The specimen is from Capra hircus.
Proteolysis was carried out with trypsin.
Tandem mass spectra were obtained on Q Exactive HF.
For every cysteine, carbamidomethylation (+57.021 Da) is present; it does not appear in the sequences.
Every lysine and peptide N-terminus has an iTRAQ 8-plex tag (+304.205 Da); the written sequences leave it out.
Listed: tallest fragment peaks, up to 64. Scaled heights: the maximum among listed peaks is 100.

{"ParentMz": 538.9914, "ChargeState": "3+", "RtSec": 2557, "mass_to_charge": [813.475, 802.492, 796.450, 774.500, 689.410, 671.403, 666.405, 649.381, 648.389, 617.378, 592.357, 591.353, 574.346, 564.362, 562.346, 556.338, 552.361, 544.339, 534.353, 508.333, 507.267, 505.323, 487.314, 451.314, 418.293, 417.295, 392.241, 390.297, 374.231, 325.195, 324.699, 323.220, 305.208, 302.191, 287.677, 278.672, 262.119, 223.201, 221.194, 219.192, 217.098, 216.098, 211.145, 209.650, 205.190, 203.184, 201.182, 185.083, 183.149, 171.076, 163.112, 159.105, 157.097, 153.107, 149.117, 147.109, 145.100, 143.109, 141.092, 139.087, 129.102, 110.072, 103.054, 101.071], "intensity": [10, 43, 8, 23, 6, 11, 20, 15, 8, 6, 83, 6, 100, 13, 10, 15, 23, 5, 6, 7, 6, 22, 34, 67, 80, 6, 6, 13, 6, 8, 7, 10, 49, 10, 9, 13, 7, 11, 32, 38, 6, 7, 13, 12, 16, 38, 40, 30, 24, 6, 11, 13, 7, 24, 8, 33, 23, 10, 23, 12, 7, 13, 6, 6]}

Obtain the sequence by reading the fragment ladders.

From precursor m/z 538.9914 and charge 3+, the neutral mass comes to 1613.952 Da.

The y ions, taken from the C-terminus, build up from water plus a proton (19.018):
y1 451.314: +432.296 = K(+304.21)
y2 552.361: +101.047 = T
y3 666.405: +114.044 = N
y4 813.475: +147.070 = F
Last y -> MH+ (whole peptide): 801.48 = a gap, left open

Reading the b ions from the N-terminus, with a proton (1.007) as the start:
b1 418.293: +417.286 = L/I with the terminal +304.21
b2 505.323: +87.030 = S
b3 592.357: +87.034 = S
b4 689.410: +97.053 = P
b5 802.492: +113.082 = L/I

Sequence matched: ISSPLFNTK (theoretical mass 1613.960 Da). The steps do not tell L from I, so the letters chosen there are not shown by the ladders.

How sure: confident
Fragment assignments:
183.149: internal-PL-CO
211.145: internal-PL
216.098: internal-NT
262.119: internal-FN
305.208: cleaved tag
324.699: y3-H2O²⁺
325.195: y3-NH3²⁺
390.297: a1
418.293: b1
451.314: y1
487.314: b2-H2O
505.323: b2
534.353: y2-H2O
552.361: y2
564.362: a3
574.346: b3-H2O
592.357: b3
648.389: y3-H2O
649.381: y3-NH3
666.405: y3
671.403: b4-H2O
689.410: b4
774.500: a5
796.450: y4-NH3
802.492: b5
813.475: y4